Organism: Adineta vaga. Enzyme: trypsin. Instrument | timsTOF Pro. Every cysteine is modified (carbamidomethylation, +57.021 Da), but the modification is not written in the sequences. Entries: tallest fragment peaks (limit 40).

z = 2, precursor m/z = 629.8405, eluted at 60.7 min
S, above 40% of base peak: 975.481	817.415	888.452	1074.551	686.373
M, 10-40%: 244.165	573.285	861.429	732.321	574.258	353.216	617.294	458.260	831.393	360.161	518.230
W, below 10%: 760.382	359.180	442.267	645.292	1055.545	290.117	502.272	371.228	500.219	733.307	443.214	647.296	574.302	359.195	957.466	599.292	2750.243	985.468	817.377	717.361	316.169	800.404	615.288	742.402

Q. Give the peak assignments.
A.
y9	975.481
y7	817.415
y8	888.452
y10	1074.551
y6	686.373
y2	244.165
y5	573.285
b4-H2O	353.216
y4	458.260
internal MLD	360.161
b5	442.267
internal SAM	290.117
b4	371.228
internal LDVD	443.214
y3	359.195
y9-H2O	957.466
internal AML	316.169

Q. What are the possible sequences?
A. ALVSAMLDVDPK
Estimated confidence: 0.99

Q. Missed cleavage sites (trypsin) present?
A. None present.